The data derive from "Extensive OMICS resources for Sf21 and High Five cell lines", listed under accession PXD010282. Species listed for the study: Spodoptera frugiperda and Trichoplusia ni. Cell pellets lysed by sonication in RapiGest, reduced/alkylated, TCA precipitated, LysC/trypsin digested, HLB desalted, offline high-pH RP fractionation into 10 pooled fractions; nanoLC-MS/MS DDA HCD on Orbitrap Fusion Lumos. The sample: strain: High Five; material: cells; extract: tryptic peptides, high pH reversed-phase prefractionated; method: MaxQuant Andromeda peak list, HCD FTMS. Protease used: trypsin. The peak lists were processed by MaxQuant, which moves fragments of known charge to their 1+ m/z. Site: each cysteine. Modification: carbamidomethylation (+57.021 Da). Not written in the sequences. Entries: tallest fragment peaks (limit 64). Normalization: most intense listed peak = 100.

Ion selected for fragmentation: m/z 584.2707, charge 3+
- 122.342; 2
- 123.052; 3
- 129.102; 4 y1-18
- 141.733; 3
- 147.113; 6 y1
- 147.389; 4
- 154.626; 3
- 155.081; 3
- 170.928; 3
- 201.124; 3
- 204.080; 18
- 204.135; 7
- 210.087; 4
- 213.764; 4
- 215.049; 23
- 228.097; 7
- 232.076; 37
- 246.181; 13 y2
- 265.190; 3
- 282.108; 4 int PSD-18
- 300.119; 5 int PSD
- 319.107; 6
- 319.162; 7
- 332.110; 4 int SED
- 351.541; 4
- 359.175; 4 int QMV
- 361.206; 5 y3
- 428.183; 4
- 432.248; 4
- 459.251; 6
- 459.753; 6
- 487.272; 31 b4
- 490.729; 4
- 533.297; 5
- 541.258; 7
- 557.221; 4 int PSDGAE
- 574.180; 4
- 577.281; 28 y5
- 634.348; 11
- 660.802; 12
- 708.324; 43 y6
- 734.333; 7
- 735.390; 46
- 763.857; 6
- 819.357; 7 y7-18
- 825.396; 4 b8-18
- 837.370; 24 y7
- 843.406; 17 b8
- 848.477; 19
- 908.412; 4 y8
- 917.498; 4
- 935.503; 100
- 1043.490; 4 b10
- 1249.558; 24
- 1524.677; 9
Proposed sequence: KQMVPSDGAEMSEDVK [very high, 99%]
Modifications: none | Chemical formula: C71H119N19O28S2 | Error: -0.6 ppm | Explained intensity: 33% | Protein's organism: Trichoplusia ni